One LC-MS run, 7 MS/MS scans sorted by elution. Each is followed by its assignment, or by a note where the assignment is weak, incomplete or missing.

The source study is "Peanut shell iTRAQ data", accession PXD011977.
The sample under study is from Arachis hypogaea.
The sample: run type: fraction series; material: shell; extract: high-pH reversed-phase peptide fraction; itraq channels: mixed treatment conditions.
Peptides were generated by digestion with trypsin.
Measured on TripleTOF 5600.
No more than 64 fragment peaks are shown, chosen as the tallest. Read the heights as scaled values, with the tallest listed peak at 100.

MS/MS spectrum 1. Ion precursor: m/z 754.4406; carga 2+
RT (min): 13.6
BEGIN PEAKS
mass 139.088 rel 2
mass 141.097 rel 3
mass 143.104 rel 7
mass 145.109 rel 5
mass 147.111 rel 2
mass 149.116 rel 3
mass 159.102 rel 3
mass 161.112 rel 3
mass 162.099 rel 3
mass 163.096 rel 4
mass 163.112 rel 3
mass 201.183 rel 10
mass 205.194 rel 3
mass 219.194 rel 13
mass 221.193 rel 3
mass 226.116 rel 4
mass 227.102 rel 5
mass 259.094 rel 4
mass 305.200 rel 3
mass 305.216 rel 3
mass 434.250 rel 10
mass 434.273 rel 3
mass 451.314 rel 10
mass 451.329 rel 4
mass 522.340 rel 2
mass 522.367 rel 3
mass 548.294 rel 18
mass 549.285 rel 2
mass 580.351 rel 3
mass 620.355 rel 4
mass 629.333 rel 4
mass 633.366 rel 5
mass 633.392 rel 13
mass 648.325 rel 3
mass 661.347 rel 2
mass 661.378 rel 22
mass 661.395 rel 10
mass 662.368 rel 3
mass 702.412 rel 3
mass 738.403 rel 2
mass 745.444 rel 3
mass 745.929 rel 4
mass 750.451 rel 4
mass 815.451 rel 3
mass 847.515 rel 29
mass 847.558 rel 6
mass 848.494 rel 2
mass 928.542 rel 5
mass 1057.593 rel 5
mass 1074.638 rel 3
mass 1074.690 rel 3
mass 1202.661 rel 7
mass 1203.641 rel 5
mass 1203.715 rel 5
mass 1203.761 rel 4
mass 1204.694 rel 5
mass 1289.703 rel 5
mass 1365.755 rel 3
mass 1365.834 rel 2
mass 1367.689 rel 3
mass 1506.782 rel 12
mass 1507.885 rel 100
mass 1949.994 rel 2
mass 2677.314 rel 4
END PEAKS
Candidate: (itraq8)-ENIPGIEK(itraq8)
Estimated confidence: 99%
Modified residues: an iTRAQ 8-plex tag on the N-terminus and an iTRAQ 8-plex tag on K8
Share of listed intensity explained: 52%
Fragment ions:
| m/z | ion |
|---|---|
| 451.314 | y1 |
| 580.351 | y2 |
| 750.451 | y4 |
| 847.515 | y5 |
| 1074.638 | y7 |
| 434.250 | b1 |
| 548.294 | b2 |
| 661.378 | b3 |
| 815.451 | b5 |
| 928.542 | b6 |
| 633.392 | a3 |
| 745.444 | precursor-H2O^2 |
| 745.929 | precursor-NH3^2 |
| 1507.885 | precursor |

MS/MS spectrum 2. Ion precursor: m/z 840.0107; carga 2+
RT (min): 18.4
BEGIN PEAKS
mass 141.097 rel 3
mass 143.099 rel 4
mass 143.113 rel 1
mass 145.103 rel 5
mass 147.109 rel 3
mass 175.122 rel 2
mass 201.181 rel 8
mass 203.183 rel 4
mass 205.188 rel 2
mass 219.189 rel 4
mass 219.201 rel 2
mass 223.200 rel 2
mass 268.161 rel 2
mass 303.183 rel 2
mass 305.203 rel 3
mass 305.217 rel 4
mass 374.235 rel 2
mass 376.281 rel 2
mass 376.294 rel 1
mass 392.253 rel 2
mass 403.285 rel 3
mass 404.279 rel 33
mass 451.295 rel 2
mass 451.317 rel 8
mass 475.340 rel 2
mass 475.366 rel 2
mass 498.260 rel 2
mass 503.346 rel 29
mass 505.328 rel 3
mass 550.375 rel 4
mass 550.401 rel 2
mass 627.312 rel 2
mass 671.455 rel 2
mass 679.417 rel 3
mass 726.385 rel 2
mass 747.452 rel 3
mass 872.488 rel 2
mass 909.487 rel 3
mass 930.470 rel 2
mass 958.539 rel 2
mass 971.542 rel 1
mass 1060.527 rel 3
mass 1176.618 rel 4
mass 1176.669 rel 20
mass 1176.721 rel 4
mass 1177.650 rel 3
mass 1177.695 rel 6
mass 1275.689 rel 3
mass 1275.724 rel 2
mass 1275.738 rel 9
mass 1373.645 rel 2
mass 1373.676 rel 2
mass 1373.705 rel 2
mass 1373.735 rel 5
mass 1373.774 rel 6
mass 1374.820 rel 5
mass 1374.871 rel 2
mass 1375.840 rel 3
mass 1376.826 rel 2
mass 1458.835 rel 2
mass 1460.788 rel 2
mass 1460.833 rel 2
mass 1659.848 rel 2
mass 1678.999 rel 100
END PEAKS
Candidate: (itraq8)-VVPAVTEEVK(itraq8)
Estimated confidence: 90%
Modified residues: an iTRAQ 8-plex tag on the N-terminus and an iTRAQ 8-plex tag on K10
Share of listed intensity explained: 58%
Fragment ions:
| m/z | ion |
|---|---|
| 451.317 | y1 |
| 679.417 | y3 |
| 1176.669 | y8 |
| 1275.738 | y9 |
| 404.279 | b1 |
| 503.346 | b2 |
| 376.281 | a1 |
| 1678.999 | precursor |
| 268.161 | VPA internal |

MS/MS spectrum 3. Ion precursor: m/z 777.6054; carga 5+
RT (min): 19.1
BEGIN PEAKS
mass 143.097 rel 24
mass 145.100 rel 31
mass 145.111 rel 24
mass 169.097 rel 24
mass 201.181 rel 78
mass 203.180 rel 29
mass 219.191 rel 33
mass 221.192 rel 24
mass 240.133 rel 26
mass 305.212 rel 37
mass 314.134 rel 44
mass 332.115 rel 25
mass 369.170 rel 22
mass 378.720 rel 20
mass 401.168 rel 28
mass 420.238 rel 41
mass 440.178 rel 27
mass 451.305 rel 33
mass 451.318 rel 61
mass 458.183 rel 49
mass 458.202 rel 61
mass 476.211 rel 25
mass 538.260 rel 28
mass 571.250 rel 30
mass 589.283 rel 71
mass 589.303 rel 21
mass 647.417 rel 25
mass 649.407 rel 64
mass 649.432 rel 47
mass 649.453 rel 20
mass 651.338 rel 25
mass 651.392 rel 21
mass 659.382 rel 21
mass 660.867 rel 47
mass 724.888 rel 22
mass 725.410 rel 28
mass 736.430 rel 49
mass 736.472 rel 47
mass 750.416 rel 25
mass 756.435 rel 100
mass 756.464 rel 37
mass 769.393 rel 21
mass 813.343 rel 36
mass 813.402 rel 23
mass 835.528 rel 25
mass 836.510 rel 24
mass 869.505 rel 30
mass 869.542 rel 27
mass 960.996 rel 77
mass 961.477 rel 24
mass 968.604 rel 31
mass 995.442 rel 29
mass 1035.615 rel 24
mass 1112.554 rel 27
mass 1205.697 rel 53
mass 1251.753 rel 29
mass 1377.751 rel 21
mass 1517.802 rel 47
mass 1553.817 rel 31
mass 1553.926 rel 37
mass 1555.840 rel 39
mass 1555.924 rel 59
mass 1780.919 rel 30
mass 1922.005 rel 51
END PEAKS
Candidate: (itraq8)-DK(itraq8)PAANNGASTSGASVPAAESDEISIVSPTK(itraq8)
Estimated confidence: 60%
Fragment ions:
| m/z | ion |
|---|---|
| 451.318 | y1 |
| 649.407 | y3 |
| 835.528 | y5 |
| 1035.615 | y7 |
| 420.238 | b1 |
| 1205.697 | b6 |
| 1517.802 | b10-NH3 |
| 960.996 | b15-NH3^2 |
| 305.212 | cleaved tag |

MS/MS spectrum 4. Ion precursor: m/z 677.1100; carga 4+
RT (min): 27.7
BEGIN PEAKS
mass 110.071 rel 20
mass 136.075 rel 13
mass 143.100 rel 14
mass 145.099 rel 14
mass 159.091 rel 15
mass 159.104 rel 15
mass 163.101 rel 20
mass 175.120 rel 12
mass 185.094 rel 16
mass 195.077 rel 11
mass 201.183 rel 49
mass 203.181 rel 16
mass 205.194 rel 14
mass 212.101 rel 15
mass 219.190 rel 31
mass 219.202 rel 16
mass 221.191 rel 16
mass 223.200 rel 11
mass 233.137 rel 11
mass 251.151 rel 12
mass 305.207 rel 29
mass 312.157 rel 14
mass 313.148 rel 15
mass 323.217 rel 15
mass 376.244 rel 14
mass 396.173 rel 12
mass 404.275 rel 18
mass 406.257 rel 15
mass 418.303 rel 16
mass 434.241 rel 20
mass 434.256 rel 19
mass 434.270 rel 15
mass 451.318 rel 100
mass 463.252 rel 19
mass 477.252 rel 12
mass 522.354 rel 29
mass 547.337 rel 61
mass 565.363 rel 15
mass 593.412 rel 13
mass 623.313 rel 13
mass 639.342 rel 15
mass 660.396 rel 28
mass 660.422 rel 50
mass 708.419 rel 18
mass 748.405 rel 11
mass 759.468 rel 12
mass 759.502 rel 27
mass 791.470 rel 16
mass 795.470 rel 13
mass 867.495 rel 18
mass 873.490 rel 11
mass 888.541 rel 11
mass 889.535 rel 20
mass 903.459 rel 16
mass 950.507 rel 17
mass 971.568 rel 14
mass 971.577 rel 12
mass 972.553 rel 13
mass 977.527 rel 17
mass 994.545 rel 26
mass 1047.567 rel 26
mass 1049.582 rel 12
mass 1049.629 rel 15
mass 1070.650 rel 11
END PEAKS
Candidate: (itraq8)-ELIVETVEPNPSVQASDAAK(itraq8)
Estimated confidence: 99%
Modified residues: an iTRAQ 8-plex tag on the N-terminus and an iTRAQ 8-plex tag on K20
Share of listed intensity explained: 33%
Fragment ions:
| m/z | ion |
|---|---|
| 451.318 | y1 |
| 522.354 | y2 |
| 708.419 | y4 |
| 994.545 | y7 |
| 434.256 | b1 |
| 547.337 | b2 |
| 660.422 | b3 |
| 759.502 | b4 |
| 888.541 | b5 |
| 977.527 | y7-NH3 |
| 971.568 | b6-H2O |
| 1070.650 | b7-H2O |
| 406.257 | a1 |
| 623.313 | PNPSVQ internal |

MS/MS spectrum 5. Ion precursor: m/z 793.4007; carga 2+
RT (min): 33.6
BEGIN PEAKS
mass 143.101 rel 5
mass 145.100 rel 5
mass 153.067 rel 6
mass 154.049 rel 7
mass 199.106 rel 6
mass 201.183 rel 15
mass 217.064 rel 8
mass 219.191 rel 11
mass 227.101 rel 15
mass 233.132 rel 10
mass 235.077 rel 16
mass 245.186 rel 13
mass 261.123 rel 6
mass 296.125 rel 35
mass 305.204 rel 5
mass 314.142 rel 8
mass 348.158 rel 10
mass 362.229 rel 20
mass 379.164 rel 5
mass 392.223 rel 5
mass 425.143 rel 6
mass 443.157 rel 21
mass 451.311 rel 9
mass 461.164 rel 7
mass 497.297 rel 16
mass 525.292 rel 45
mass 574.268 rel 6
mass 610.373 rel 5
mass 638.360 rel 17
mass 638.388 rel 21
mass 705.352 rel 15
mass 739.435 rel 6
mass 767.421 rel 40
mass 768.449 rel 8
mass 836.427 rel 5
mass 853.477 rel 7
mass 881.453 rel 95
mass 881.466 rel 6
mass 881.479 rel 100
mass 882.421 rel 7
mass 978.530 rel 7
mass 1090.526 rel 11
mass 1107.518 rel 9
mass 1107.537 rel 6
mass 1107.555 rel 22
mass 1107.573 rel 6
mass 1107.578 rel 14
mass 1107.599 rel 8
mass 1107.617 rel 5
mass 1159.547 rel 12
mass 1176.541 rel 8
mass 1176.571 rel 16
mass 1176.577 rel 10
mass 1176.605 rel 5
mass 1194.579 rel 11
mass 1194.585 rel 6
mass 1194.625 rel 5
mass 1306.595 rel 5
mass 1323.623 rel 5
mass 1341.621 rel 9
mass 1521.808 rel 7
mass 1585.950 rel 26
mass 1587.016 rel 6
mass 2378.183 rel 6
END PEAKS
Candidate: (itraq8)-GYIENPESM(ox)LL
Estimated confidence: 99%
Modified residues: an iTRAQ 8-plex tag on the N-terminus and oxidation on M9
Share of listed intensity explained: 30%
Fragment ions:
| m/z | ion |
|---|---|
| 245.186 | y2 |
| 392.223 | y3 |
| 705.352 | y6 |
| 362.229 | b1 |
| 525.292 | b2 |
| 638.388 | b3 |
| 767.421 | b4 |
| 881.466 | b5 |
| 978.530 | b6 |
| 1107.555 | b7 |
| 1194.585 | b8 |
| 1341.621 | b9 |
| 1090.526 | b7-NH3 |
| 1176.577 | b8-H2O |
| 1323.623 | b9-H2O |
| 497.297 | a2 |
| 348.158 | SM(ox)L internal |

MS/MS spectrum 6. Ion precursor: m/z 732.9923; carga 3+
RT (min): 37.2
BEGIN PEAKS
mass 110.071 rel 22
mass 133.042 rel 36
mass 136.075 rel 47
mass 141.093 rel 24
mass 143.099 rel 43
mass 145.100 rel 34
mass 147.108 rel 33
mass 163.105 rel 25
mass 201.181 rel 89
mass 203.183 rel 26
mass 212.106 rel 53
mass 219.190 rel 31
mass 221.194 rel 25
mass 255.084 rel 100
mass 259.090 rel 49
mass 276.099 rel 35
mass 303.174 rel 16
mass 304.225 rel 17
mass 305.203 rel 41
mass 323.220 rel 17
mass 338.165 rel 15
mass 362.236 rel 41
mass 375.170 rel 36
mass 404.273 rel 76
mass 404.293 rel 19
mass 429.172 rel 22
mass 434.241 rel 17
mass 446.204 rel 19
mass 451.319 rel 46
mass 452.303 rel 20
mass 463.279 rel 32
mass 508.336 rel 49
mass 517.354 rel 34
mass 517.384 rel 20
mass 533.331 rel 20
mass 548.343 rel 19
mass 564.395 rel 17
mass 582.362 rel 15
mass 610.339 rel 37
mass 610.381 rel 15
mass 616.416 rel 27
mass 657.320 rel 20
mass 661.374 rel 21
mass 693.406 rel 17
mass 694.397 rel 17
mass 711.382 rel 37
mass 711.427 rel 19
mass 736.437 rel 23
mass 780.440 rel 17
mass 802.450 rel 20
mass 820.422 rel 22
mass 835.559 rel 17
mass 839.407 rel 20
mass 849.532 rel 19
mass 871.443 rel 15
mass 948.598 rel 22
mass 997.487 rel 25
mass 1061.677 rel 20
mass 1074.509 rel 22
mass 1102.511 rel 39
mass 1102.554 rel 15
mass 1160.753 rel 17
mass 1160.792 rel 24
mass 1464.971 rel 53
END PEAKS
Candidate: (itraq8)-GTFTC(cam)SGSPNYAINFC(cam)P
Estimated confidence: 90%
Modified residues: an iTRAQ 8-plex tag on the N-terminus, carbamidomethylation on C5 and carbamidomethylation on C16
Share of listed intensity explained: 18%
Fragment ions:
| m/z | ion |
|---|---|
| 276.099 | y2 |
| 362.236 | b1 |
| 463.279 | b2 |
| 610.339 | b3 |
| 871.443 | b5 |
| 1102.511 | b8 |
| 997.487 | b7-H2O |
| 582.362 | a3 |
| 1074.509 | a8 |
| 133.042 | immonium C(cam) |
| 136.075 | immonium Y |

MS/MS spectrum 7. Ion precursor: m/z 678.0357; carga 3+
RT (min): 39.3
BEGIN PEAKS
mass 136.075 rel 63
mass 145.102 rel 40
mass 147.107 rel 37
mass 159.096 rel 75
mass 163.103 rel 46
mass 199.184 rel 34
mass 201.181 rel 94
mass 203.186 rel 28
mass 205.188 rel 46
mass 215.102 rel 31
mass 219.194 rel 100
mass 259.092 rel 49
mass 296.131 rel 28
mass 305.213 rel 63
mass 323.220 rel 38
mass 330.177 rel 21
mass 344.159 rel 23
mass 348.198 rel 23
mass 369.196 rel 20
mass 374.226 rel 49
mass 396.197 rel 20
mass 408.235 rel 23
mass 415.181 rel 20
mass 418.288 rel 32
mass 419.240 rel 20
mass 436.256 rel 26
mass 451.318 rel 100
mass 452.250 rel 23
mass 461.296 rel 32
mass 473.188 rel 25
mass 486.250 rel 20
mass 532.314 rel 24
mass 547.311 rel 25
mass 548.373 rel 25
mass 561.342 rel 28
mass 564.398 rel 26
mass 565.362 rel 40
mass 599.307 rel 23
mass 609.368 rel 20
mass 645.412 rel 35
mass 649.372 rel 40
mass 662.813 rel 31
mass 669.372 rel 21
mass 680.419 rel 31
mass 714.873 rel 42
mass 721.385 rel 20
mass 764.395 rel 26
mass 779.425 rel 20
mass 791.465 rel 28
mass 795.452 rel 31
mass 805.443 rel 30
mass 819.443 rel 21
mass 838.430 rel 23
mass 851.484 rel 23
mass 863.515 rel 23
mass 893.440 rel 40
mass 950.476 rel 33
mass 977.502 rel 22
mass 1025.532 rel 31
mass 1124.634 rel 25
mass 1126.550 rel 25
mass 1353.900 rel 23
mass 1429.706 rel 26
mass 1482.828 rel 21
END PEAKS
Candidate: (itraq8)-TGSVLTNFLNETK(itraq8)
Estimated confidence: 90%
Modified residues: an iTRAQ 8-plex tag on the N-terminus and an iTRAQ 8-plex tag on K13
Share of listed intensity explained: 15%
Fragment ions:
| m/z | ion |
|---|---|
| 451.318 | y1 |
| 795.452 | y4 |
| 1482.828 | y10 |
| 649.372 | b4 |
| 863.515 | b6 |
| 1124.634 | b8 |
| 805.443 | y12-NH3^2 |
| 305.213 | cleaved tag |